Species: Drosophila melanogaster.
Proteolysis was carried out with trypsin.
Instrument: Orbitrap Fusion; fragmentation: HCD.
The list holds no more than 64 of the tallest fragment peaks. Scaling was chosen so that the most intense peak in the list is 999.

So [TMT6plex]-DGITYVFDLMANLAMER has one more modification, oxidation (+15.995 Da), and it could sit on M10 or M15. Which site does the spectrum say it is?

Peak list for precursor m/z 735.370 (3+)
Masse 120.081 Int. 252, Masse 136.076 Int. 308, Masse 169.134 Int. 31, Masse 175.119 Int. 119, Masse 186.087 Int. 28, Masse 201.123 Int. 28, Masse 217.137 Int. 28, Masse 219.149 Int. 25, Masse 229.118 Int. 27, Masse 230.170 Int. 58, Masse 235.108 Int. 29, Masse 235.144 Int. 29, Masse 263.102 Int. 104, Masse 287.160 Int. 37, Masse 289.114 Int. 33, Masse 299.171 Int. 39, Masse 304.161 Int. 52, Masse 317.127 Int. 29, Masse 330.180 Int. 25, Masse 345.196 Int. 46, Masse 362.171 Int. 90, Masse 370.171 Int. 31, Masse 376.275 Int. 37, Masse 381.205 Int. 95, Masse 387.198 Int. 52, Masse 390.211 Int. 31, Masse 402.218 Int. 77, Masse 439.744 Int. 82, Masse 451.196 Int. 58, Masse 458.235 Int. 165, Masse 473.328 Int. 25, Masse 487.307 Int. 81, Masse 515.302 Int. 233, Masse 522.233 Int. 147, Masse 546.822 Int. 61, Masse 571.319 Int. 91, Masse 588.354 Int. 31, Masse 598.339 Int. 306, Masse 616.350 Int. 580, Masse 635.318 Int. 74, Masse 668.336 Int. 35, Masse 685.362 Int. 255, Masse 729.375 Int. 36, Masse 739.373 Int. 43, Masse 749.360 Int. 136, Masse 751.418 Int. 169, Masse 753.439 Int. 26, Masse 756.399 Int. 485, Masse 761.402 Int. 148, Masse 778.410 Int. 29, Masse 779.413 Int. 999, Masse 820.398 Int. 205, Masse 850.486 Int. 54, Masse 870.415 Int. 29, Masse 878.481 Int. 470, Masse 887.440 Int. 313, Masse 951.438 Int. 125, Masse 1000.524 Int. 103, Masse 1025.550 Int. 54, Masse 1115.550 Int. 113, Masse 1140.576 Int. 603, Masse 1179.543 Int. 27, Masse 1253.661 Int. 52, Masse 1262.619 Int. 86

The fragment evidence, y(4)+ at 522.233, y(6)+ at 749.360 and y(7)+ at 820.398, agrees with M15 but not with M10. Modification site M15, peptide [TMT6plex]-DGITYVFDLMANLAM[Oxidation]ER.

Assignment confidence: 99%
Peaks accounted for: 120.081 -> imm F, 136.076 -> imm Y, 175.119 -> y(1)+, 186.087 -> int AN, 201.123 -> int DL-CO, 229.118 -> int DL, 230.170 -> whole tag, 235.108 -> int FD-CO, 263.102 -> int FD, 299.171 -> int ANL, 304.161 -> y(2)+, 317.127 -> int MAN, 345.196 -> b(1)+, 362.171 -> int VFD, 387.198 -> y(3)-CH4SO+, 402.218 -> b(2)+, 451.196 -> y(3)+, 458.235 -> y(4)-CH4SO+, 487.307 -> a(3)+, 515.302 -> b(3)+, 522.233 -> y(4)+, 571.319 -> y(5)-CH4SO+, 588.354 -> a(4)+, 598.339 -> b(4)-H2O+, 616.350 -> b(4)+, 635.318 -> y(5)+, 685.362 -> y(6)-CH4SO+, 749.360 -> y(6)+, 751.418 -> a(5)+, 756.399 -> y(7)-CH4SO+, 761.402 -> b(5)-H2O+, 779.413 -> b(5)+, 820.398 -> y(7)+, 850.486 -> a(6)+, 878.481 -> b(6)+, 887.440 -> y(8)-CH4SO+, 951.438 -> y(8)+, 1000.524 -> y(9)-CH4SO+, 1025.550 -> b(7)+, 1115.550 -> y(10)-CH4SO+, 1140.576 -> b(8)+, 1179.543 -> y(10)+, 1253.661 -> b(9)+, 1262.619 -> y(11)-CH4SO+